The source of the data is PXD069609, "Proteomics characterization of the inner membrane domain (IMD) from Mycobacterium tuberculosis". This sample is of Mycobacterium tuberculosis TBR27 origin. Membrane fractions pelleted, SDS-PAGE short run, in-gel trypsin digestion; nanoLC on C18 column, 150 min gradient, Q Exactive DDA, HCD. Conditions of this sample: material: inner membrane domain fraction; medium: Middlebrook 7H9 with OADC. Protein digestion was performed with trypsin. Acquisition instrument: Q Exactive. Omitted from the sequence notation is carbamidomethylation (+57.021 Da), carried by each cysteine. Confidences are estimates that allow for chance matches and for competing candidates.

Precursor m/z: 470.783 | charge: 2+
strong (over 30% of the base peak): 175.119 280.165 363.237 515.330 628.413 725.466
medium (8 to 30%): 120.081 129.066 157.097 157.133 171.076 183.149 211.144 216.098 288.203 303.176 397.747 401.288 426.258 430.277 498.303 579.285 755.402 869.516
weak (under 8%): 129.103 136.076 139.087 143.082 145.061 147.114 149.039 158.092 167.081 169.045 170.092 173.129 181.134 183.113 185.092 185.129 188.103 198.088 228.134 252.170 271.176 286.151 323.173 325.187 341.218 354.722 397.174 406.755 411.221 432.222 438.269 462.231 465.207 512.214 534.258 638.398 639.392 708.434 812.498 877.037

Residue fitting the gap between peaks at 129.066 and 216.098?
That is a gap of 87.032, so it matches serine (S) (residue mass 87.032).

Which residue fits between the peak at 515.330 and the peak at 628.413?
A difference of 113.083 is observed; it matches leucine or isoleucine (L/I), residue mass 113.084.

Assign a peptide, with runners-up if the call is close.
AGSPLNLLR, high

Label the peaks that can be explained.
- 129.066: b2
- 145.061: GS internal
- 157.097: SP-28 internal
- 158.092: y1-17
- 167.081: SP-18 internal
- 175.119: y1
- 183.149: PL-28 internal
- 185.092: SP internal
- 188.103: a3
- 198.088: b3-18
- 211.144: PL internal
- 216.098: b3
- 228.134: LN internal
- 271.176: y2-17
- 288.203: y2
- 325.187: PLN internal
- 341.218: LNL internal
- 354.722: y6-17^2
- 363.237: y6^2
- 397.747: y7-18^2
- 401.288: y3
- 406.755: y7^2
- 426.258: y8-18^2
- 438.269: PLNL internal
- 498.303: y4-17
- 515.330: y4
- 628.413: y5
- 708.434: y6-17
- 725.466: y6
- 812.498: y7
- 869.516: y8

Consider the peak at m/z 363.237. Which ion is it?
The ion at m/z 363.237 is y6^2, corresponding to the last 6 residues (PLNLLR), charge 2+.

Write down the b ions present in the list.
b2 and b3.